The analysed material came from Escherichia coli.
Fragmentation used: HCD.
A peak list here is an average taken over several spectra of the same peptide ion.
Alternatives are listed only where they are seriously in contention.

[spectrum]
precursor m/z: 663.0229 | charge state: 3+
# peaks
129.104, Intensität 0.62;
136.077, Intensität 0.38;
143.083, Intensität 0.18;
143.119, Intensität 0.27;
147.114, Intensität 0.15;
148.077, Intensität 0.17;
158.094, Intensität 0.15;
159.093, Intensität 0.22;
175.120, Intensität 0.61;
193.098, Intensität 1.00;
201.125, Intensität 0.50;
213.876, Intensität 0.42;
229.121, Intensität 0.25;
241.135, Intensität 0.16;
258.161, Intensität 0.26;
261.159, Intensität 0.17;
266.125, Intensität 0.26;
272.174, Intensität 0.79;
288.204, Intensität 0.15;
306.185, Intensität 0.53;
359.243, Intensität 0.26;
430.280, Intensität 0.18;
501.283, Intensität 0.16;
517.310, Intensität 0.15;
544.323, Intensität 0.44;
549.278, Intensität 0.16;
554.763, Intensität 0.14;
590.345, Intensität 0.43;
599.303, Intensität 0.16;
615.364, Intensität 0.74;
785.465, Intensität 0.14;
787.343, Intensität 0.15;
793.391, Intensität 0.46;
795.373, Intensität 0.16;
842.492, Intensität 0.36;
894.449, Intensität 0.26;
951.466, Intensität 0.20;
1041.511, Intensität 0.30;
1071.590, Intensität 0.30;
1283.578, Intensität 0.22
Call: M(+15.99)KYIGAHVSAAGGLANAAIR
Probability: 0.90
Chemical formula: C86H143N27O25S; Calculated mass: 1986.0469 Da; Bond coverage: 9 of 19; Species: Escherichia coli; Order taken from the database: M1-V8, S9-A11, G13-L14
Ions assigned: 175.120 is y1; 288.204 is y2; 359.243 is y3; 430.280 is y4; 544.323 is y5; 615.364 is y6; 785.465 is y8; 842.492 is y9; 1071.590 is y12; 158.094 is y1-17; 266.125 is int(GAH); 136.077 is imm. Y